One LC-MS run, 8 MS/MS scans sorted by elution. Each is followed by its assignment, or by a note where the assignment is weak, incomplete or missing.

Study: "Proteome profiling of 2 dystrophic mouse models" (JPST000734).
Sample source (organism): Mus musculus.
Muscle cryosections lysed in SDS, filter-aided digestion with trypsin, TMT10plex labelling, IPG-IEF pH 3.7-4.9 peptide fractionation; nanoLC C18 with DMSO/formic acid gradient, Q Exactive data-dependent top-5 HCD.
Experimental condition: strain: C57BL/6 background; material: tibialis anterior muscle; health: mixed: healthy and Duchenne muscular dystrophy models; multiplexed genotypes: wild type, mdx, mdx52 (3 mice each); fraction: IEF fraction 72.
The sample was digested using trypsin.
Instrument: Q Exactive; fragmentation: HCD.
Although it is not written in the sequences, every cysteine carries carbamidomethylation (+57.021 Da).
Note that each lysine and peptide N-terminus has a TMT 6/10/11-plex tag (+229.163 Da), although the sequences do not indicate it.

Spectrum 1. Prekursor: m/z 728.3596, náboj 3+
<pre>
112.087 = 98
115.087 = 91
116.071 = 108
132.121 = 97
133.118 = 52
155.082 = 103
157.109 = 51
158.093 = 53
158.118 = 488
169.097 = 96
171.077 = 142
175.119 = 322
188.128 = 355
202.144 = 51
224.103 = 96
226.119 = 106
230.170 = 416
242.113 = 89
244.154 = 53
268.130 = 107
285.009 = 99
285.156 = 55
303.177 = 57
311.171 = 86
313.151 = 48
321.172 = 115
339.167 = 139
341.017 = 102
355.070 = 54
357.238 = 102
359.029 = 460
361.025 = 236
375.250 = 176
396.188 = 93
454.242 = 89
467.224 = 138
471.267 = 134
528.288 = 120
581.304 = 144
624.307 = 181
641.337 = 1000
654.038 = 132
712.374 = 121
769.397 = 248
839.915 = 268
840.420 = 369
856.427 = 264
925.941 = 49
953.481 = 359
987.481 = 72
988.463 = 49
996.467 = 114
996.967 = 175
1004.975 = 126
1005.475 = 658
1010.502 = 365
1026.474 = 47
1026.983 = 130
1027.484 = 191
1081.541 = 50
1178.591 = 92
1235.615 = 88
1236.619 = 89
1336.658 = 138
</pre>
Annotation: nothing assigned
Peptide call: no confident match

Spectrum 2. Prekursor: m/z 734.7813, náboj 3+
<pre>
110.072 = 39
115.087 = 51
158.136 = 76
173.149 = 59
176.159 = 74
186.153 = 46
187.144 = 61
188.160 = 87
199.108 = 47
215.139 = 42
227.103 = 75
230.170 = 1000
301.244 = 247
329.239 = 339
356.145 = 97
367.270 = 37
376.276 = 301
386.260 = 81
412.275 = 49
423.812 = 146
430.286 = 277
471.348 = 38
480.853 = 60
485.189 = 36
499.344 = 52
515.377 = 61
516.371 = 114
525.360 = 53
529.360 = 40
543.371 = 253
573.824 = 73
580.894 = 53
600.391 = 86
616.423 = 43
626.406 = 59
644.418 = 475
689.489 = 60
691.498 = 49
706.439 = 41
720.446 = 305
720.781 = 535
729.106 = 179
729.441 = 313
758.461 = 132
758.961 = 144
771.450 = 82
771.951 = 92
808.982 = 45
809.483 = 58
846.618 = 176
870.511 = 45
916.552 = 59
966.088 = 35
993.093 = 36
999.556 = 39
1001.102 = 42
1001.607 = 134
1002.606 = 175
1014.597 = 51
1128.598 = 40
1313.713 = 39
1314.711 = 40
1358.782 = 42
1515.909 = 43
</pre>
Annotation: 230.170 = whole tag | 301.244 = a(1) | 329.239 = b(1) | 356.145 = int PEE | 367.270 = y(2)++ | 376.276 = y(1) | 412.275 = b(2)-H2O | 423.812 = y(3)++ | 430.286 = b(2) | 485.189 = int PEEE | 515.377 = a(3) | 525.360 = b(3)-H2O | 543.371 = b(3) | 616.423 = a(4) | 626.406 = b(4)-H2O | 644.418 = b(4) | 846.618 = y(3) | 870.511 = b(6) | 999.556 = b(7) | 1128.598 = b(8)
Peptide call: VTLTPEEEARLKK with an M+1 precursor
Est. probability: 0.90
Bonds covered: 10 of 12

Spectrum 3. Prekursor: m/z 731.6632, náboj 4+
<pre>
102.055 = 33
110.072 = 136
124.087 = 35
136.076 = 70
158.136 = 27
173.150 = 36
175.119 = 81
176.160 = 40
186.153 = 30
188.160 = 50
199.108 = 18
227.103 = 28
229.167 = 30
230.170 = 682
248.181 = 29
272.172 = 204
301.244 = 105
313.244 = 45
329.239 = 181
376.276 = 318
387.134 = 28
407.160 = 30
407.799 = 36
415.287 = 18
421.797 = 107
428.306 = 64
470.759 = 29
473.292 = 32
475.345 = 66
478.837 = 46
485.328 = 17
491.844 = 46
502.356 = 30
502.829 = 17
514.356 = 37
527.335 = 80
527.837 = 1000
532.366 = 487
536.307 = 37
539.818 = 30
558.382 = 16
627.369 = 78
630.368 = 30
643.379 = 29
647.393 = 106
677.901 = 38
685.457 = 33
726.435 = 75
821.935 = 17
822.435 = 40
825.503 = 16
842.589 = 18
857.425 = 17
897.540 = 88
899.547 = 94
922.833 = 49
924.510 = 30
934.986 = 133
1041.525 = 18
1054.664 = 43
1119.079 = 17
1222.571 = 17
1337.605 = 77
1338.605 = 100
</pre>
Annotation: 102.055 = E immonium | 136.076 = Y immonium | 199.108 = int PE-CO | 227.103 = int PE | 230.170 = whole tag | 301.244 = a(1) | 329.239 = b(1) | 376.276 = y(1) | 387.134 = int PEC | 415.287 = int GK | 421.797 = b(4)++ | 428.306 = b(2) | 473.292 = int KN(deam) | 475.345 = y(2) | 485.328 = b(3) | 502.829 = y(5)++ | 514.356 = y(3)-H2O | 527.837 = b(6)++ | 532.366 = y(3) | 627.369 = int GKPD | 630.368 = y(4)-NH3 | 647.393 = y(4) | 821.935 = y(9)++ | 822.435 = int WYKN(deam) | 842.589 = b(4) | 934.986 = y(11)++ | 1054.664 = b(6)
Peptide call: VVGKPDPECEWYKN(deam)GVK with an M+1 precursor
Est. probability: 0.90
Bonds covered: 11 of 16

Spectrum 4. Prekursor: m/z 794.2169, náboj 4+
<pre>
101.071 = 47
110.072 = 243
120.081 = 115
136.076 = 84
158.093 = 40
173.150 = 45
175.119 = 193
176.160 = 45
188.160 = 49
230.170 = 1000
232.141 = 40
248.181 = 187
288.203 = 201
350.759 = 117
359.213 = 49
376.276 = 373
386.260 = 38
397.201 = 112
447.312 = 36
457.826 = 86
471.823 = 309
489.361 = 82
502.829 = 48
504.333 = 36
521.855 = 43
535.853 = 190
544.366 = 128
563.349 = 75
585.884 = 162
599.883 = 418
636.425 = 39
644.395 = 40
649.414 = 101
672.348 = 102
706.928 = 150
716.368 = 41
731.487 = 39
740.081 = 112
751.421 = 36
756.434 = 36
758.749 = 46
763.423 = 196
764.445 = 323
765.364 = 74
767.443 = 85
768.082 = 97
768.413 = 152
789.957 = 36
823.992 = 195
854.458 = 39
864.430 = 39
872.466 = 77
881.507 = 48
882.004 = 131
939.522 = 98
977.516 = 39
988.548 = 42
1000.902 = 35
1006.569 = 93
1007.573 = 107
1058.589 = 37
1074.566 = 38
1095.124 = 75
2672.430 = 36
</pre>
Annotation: 101.071 = Q immonium | 230.170 = whole tag | 350.759 = b(2)++ | 376.276 = y(1) | 471.823 = b(4)++ | 502.829 = y(4)++ | 535.853 = b(5)++ | 599.883 = b(6)++ | 649.414 = b(7)++ | 706.928 = b(8)++ | 764.445 = b(9)++ | 767.443 = y(9)++ | 789.957 = p-NH3++++ | 823.992 = y(10)++ | 881.507 = y(11)++ | 988.548 = y(13)++
Peptide call: IKLEQQVDDLE(me)GSLEQE(me)KK
Est. probability: 0.40
Competing matches: IKLEQQVDDLEGSLE(me)QE(me)KK (0.40)
Too few site-determining ions to place the modification firmly.

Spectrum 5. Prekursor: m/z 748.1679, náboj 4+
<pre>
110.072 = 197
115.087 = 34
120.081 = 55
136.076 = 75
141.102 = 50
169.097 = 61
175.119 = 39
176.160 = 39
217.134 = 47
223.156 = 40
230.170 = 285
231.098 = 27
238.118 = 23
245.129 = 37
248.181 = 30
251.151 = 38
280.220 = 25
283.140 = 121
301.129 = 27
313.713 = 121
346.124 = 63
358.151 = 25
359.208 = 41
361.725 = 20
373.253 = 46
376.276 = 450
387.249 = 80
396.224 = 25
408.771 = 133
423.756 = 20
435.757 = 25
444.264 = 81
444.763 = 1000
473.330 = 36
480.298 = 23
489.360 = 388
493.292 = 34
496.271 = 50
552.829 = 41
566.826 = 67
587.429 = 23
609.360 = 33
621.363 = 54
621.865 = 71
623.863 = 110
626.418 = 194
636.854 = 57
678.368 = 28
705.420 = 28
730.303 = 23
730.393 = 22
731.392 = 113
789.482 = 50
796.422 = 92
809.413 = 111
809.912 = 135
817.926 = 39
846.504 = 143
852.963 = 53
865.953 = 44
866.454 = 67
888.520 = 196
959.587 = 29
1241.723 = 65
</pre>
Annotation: 110.072 = H immonium | 120.081 = F immonium | 136.076 = Y immonium | 141.102 = int PA-CO | 169.097 = int PA | 217.134 = int PF-CO | 223.156 = int HL-CO | 230.170 = whole tag | 231.098 = int TE | 245.129 = int PF | 251.151 = int HL | 283.140 = int PAN | 301.129 = int YH | 313.713 = y(3)++ | 346.124 = int TED | 358.151 = int GYH | 376.276 = y(1) | 387.249 = b(3)++ | 396.224 = int LPAN | 423.756 = y(5)++ | 435.757 = b(4)-H2O++ | 444.763 = b(4)++ | 480.298 = y(6)++ | 489.360 = y(2) | 493.292 = b(5)++ | 566.826 = b(6)++ | 587.429 = b(1) | 621.363 = y(9)++ | 621.865 = y(9)++ M+1 | 626.418 = y(3) | 789.482 = y(4) | 846.504 = y(5) | 888.520 = b(4) | 959.587 = y(6) | 1241.723 = y(9)
Peptide call: KGEDPFRTEDLPANLGYHLK with an M+2 precursor
Est. probability: 0.85
Competing matches: KGEDPFRTEDLPAN(deam)LGYHLK with an M+1 precursor (0.05)
Either deamidation, or the instrument picked a heavier isotope.
Bonds covered: 12 of 19

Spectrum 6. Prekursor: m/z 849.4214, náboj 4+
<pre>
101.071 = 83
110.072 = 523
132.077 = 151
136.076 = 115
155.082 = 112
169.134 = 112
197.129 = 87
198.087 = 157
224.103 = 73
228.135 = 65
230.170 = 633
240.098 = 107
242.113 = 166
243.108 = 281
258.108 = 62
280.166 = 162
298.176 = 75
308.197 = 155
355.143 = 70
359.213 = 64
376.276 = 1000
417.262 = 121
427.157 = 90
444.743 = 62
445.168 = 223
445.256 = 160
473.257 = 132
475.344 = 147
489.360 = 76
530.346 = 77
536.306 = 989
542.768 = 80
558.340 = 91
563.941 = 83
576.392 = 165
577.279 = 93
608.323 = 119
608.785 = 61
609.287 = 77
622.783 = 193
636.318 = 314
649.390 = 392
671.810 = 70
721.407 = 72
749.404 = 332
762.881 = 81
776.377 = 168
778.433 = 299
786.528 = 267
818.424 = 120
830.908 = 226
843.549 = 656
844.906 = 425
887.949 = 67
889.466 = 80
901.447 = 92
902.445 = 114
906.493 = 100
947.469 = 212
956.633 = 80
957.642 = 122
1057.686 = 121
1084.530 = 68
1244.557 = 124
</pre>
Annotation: 101.071 = Q immonium | 110.072 = H immonium | 136.076 = Y immonium | 155.082 = int PG | 224.103 = int PGS-H2O | 228.135 = int VQ | 230.170 = whole tag | 240.098 = int QE-H2O | 242.113 = int PGS | 258.108 = int QE | 308.197 = int PPL | 355.143 = int CPP | 359.213 = b(1) | 376.276 = y(1) | 444.743 = y(5)-H2O++ | 445.256 = a(2) | 473.257 = b(2) | 536.306 = y(2) | 542.768 = b(7)++ | 558.340 = int PPLHI | 608.323 = a(3) | 622.783 = b(8)++ | 636.318 = b(3) | 649.390 = y(3) | 721.407 = a(4) | 749.404 = b(4) | 776.377 = b(11)++ | 778.433 = y(4) | 818.424 = b(5)-H2O | 844.906 = b(12)++ | 889.466 = y(5)-NH3 | 901.447 = b(13)++ | 906.493 = y(5) | 947.469 = b(6) | 1084.530 = b(7) | 1244.557 = b(8)
Peptide call: ENYLSE(-h2o)HCPPLHIPGSMSEVQELCK
Est. probability: 0.45
Competing matches: ENYLS(-h2o)EHCPPLHIPGSMSEVQELCK (0.45)
Too few site-determining ions to place the modification firmly.

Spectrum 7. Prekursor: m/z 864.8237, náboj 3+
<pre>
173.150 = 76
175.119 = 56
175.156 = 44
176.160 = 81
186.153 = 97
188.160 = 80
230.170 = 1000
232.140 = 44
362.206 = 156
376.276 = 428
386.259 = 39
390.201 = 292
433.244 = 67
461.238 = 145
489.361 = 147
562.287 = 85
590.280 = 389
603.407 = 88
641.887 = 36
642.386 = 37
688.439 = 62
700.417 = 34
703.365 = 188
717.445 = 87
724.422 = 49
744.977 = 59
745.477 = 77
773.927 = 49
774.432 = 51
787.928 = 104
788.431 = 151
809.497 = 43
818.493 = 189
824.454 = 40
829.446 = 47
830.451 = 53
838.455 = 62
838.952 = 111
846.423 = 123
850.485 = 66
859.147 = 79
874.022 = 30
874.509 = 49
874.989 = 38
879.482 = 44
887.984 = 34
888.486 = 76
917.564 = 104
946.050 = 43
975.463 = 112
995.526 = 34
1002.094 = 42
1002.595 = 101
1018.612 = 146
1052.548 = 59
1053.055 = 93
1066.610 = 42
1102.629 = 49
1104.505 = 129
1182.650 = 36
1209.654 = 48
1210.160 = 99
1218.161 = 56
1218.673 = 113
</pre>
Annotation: 230.170 = whole tag | 362.206 = a(1) | 376.276 = y(1) | 390.201 = b(1) | 433.244 = a(2) | 461.238 = b(2) | 489.361 = y(2) | 562.287 = a(3) | 590.280 = b(3) | 603.407 = y(3) | 688.439 = y(8)++ | 700.417 = y(4)-NH3 | 703.365 = b(4) | 717.445 = y(4) | 744.977 = y(9)++ | 745.477 = y(9)++ M+1 | 787.928 = b(9)++ | 788.431 = b(9)++ M+1 | 809.497 = y(10)++ | 818.493 = y(5) | 829.446 = b(10)-H2O++ | 838.455 = b(10)++ | 838.952 = b(10)++ M+1 | 846.423 = b(5) | 859.147 = p-NH3+++ | 874.022 = y(11)++ | 879.482 = b(11)-NH3++ | 887.984 = b(11)++ | 917.564 = y(6) | 975.463 = b(6) | 995.526 = b(13)++ | 1002.094 = y(13)++ | 1018.612 = y(7) | 1052.548 = b(14)++ | 1053.055 = b(14)++ M+1 | 1066.610 = y(14)++ | 1104.505 = b(7)
Peptide call: CAELE(me)EELKTVTNNLK
Est. probability: 0.90
Mass error: +1.7 ppm
Bonds covered: 15 of 15

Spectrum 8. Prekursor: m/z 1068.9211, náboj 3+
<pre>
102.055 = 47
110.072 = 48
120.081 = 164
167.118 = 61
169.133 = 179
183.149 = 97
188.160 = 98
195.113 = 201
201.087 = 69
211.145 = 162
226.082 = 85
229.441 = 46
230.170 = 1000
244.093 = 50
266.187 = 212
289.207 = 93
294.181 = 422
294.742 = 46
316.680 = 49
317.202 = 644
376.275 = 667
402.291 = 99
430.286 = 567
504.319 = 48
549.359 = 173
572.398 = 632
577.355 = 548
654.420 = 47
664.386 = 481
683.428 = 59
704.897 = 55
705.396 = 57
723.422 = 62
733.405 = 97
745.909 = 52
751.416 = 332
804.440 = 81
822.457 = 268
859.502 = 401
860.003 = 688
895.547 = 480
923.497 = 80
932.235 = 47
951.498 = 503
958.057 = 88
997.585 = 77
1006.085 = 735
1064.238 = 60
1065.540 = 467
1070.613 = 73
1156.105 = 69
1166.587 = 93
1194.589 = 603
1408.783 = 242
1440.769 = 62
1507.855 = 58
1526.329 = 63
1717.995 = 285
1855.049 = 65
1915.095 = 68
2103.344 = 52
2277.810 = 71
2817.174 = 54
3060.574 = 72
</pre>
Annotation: 102.055 = E immonium | 120.081 = F immonium | 167.118 = int PP-CO | 183.149 = int PL-CO | 195.113 = int PP | 201.087 = int AE | 211.145 = int PL | 226.082 = int EN-H2O | 230.170 = whole tag | 244.093 = int EN | 289.207 = a(1) | 294.181 = int PPV | 317.202 = b(1) | 376.275 = y(1) | 402.291 = a(2) | 430.286 = b(2) | 504.319 = int PPVPL | 549.359 = a(3) | 572.398 = y(3) | 577.355 = b(3) | 664.386 = b(4) | 683.428 = y(4)-H2O | 704.897 = y(10)++ | 705.396 = y(10)++ M+1 | 723.422 = a(5) | 733.405 = b(5)-H2O | 751.416 = b(5) | 804.440 = b(6)-H2O | 822.457 = b(6) | 859.502 = y(13)++ | 860.003 = y(13)++ M+1 | 895.547 = y(6) | 923.497 = a(7) | 951.498 = b(7) | 997.585 = y(16)-NH3++ | 1006.085 = y(16)++ | 1065.540 = b(8) | 1070.613 = y(17)++ | 1166.587 = a(9) | 1194.589 = b(9) | 1408.783 = y(10) | 1507.855 = y(11) | 1717.995 = y(13)
Peptide call: SLFSSAENEPPVPLVGNWRPPQ(deam)PVK
Est. probability: 0.90
Mass error: +0.9 ppm
Bonds covered: 15 of 24